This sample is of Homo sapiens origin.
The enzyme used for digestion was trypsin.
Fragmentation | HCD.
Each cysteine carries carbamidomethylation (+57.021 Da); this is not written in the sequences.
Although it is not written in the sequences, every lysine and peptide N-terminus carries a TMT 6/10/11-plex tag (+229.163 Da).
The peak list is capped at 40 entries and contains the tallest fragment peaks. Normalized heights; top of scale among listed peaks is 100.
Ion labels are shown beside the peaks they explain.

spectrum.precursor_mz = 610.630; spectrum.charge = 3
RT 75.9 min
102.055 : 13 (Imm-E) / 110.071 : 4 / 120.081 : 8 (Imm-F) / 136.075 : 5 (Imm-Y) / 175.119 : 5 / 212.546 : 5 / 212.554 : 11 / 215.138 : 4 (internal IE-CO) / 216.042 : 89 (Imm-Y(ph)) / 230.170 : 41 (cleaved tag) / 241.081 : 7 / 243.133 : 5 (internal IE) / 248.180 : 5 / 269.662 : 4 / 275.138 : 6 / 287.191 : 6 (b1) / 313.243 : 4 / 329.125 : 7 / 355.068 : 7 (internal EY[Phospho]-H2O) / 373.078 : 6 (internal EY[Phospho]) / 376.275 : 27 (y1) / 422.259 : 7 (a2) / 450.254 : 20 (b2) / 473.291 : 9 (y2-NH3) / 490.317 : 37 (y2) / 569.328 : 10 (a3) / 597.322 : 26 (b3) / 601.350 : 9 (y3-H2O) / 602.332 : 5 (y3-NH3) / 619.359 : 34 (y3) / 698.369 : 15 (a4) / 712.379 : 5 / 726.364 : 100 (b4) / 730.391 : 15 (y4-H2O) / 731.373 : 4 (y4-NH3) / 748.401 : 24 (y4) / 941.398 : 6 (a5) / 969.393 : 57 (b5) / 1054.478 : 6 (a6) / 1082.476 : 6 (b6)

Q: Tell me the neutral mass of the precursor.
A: 1828.868 Da, found by subtracting 1.00728 from the m/z and multiplying the difference by 3.

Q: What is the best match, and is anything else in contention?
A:
* GYFEY[Phospho]IEENK (prob. 0.99)

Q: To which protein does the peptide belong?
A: Heterogeneous nuclear ribonucleoprotein U (HNRNPU, Q00839), residues 256 to 265.

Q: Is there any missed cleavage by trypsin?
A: Missed sites: 0.